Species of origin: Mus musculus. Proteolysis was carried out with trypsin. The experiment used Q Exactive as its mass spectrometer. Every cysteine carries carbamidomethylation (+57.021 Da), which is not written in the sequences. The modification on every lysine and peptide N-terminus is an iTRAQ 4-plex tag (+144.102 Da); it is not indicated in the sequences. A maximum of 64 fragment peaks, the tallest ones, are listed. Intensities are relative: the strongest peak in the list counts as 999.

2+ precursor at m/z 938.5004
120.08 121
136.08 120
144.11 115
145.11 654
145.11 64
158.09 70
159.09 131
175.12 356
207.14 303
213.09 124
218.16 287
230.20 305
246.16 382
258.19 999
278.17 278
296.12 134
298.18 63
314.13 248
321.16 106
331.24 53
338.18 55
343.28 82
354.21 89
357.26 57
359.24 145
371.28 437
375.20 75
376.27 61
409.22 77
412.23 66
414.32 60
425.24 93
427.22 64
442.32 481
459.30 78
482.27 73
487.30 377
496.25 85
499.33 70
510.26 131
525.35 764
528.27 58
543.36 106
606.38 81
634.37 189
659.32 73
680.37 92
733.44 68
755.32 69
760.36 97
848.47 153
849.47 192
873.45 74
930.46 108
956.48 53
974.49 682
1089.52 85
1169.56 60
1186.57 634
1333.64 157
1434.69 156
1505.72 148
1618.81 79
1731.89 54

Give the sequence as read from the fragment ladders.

The uncharged mass of the precursor at m/z 938.5004 (2+) is 1874.986 Da.

y ladder (C-terminus first), start = water + proton (19.018):
y1 175.12: +156.10 = R
y2 338.18: +163.06 = Y
y3 409.22: +71.04 = A
y4 496.25: +87.03 = S
y5 659.32: +163.07 = Y
y6 760.36: +101.04 = T
y7 873.45: +113.09 = L/I
y8 974.49: +101.04 = T
y9 1089.52: +115.03 = D
y10 1186.57: +97.05 = P
y11 1333.64: +147.07 = F
y12 1434.69: +101.05 = T
y13 1505.72: +71.03 = A
y14 1618.81: +113.09 = L/I
Spacing between the final y ion and MH+: 257.18 = L/I with the terminal +144.10

b series, read from the N-terminus, beginning at a proton (1.007):
b1 258.19: +257.18 = L/I with the terminal +144.10
b2 371.28: +113.09 = L/I
b3 442.32: +71.04 = A
b4 543.36: +101.04 = T

LIATFPDTLTYSAYR is the matched peptide, and its calculated mass is 1874.990 Da. These steps cannot tell L from I.

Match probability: 0.99
Explained peaks: 120.08 = imm(F) | 136.08 = imm(Y) | 145.11 = intact tag | 158.09 = y1-17 | 175.12 = y1 | 213.09 = internal PD | 230.20 = a1 | 258.19 = b1 | 296.12 = internal PDT-18 | 314.13 = internal PDT | 321.16 = y2-17 | 338.18 = y2 | 343.28 = a2 | 371.28 = b2 | 409.22 = y3 | 414.32 = a3 | 427.22 = internal PDTL | 442.32 = b3 | 496.25 = y4 | 525.35 = b4-18 | 528.27 = internal PDTLT | 543.36 = b4 | 659.32 = y5 | 760.36 = y6 | 873.45 = y7 | 956.48 = y8-18 | 974.49 = y8 | 1089.52 = y9 | 1186.57 = y10 | 1333.64 = y11 | 1434.69 = y12 | 1505.72 = y13 | 1618.81 = y14